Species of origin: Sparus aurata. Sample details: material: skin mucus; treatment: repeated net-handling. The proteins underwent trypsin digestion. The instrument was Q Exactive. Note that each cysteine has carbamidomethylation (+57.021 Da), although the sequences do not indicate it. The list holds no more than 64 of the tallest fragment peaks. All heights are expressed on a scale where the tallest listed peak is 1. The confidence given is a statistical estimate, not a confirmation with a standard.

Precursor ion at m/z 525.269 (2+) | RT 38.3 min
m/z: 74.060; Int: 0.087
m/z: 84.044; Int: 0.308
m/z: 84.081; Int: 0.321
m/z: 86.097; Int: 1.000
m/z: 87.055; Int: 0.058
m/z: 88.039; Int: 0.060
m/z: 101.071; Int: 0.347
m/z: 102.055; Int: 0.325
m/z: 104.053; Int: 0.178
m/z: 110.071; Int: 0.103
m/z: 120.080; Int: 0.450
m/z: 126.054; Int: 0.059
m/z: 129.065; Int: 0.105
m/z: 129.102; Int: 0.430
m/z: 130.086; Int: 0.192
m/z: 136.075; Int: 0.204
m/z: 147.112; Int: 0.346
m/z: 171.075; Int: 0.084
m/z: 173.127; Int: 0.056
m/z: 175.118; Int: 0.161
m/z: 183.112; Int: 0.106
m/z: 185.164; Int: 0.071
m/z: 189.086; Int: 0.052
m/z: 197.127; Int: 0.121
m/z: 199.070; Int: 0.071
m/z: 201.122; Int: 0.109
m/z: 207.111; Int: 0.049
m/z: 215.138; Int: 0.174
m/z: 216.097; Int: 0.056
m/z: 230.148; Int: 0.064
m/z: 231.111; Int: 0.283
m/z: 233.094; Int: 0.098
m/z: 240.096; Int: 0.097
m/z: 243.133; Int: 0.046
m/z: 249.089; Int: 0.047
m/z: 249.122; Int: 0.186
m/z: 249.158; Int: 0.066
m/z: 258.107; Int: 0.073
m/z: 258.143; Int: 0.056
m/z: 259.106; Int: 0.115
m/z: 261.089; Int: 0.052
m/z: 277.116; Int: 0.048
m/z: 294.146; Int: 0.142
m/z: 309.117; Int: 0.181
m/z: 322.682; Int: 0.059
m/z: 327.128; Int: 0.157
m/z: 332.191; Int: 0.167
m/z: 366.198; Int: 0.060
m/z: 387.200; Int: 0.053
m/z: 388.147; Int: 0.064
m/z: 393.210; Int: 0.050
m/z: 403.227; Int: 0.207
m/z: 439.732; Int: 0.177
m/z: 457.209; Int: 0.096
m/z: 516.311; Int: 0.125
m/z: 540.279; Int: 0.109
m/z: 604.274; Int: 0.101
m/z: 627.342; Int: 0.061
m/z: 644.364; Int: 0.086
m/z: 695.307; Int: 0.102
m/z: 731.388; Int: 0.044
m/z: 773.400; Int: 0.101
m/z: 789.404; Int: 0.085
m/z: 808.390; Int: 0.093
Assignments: 147.112 is y1 | 332.191 is y3 | 403.227 is y4 | 516.311 is y5 | 644.364 is y6 | 277.116 is b2 | 129.102 is y1-H2O | 130.086 is y1-NH3 | 258.143 is y2-NH3 | 627.342 is y6-NH3 | 259.106 is b2-H2O | 388.147 is b3-H2O | 102.055 is a1 | 249.122 is a2 | 84.044 is immonium E-H2O | 84.081 is immonium K-NH3 | 86.097 is immonium L/I | 101.071 is immonium Q | 120.080 is immonium F
Call: EFEQLAGQK - 0.99
Molecular formula: C46H72N12O16
Calculated monoisotopic mass: 1048.5189 Da
Bonds covered: 6 of 8
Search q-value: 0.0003
Taxon: Sparus aurata
Stretches of unproven order: E1-F2, G7-Q8